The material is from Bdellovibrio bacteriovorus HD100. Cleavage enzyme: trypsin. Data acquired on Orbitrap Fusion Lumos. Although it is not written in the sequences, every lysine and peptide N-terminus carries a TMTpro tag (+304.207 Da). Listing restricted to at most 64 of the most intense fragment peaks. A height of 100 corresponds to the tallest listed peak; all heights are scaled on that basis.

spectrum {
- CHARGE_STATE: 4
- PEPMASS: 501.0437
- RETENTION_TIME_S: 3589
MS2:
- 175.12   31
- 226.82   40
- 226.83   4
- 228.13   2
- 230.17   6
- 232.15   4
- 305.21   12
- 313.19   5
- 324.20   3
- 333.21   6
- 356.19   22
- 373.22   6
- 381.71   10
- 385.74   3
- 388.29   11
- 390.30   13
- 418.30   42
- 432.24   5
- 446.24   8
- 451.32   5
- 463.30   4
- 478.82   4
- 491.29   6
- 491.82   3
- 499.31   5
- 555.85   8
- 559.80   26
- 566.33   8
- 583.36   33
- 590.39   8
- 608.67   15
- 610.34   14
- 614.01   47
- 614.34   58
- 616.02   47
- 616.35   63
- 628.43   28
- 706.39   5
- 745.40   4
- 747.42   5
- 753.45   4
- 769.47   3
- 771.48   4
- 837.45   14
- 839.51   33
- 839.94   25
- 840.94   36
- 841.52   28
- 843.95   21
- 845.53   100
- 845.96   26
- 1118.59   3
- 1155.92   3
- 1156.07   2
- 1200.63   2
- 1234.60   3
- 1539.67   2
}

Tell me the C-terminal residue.
R (arginine).

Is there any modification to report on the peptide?
No, none.

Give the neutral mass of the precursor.
Neutral mass = 4 × (m/z − 1.00728) = 2000.146 Da.

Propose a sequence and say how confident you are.
WRDEINIYKR
Confidence: near certain

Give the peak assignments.
y1 175.12, b6^2 559.80, intact tag 305.21, b3^2 381.71, b4^2 446.24, y6^2 555.85, y2-NH3 590.39, y5^3 333.21, b1 491.29, y5^2 499.31, y9-NH3^2 747.42, a1 463.30, y3-NH3 753.45, y3^2 385.74, b2^2 324.20, b6 1118.59

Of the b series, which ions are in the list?
b1, b2, b3, b4 and b6.

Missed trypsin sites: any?
After R2 and K9; 2 in total.